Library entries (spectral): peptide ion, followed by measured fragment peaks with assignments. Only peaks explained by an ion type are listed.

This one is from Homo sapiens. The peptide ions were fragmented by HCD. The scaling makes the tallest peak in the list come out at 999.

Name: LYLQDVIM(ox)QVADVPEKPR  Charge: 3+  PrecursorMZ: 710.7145
136.076	542	imm(Y)
175.119	47	y(1)
242.150	141	int LQ
244.092	66	int QD
249.160	874	a(2)
272.172	203	y(2)
276.101	119	int M(ox)Q
277.155	600	b(2)
313.685	188	y(5)++
328.186	58	int DVI
343.162	62	int QDV
355.197	44	int PEK
357.177	142	int LQD
363.218	79	y(6)++
389.185	65	int IM(ox)Q
390.239	125	b(3)
400.266	149	y(3)
456.248	95	y(8)++
475.222	61	int DVIM(ox)
488.252	46	int VIM(ox)Q
611.336	52	y(11)-CH4SO++
626.363	999	y(5)
643.335	130	y(11)++
667.873	54	y(12)-CH4SO++
699.876	176	y(12)++
725.430	486	y(6)
749.407	104	y(13)++
774.927	94	y(14)-CH4SO++
806.922	219	y(14)++
838.956	48	y(15)-CH4SO++
840.457	329	y(7)
845.477	56	b(7)
862.444	92	y(15)-NH3++
870.950	192	y(15)++
895.493	88	y(16)-CH4SO++
911.494	568	y(8)
927.495	294	y(16)++
992.508	49	b(8)
1009.035	42	y(17)++
1010.564	189	y(9)
1120.575	51	b(9)
1121.571	58	b(9) isotope
1138.619	141	y(10)
1221.663	66	y(11)-CH4SO
1285.654	76	y(11)
1398.743	74	y(12)
Match confidence: 0.99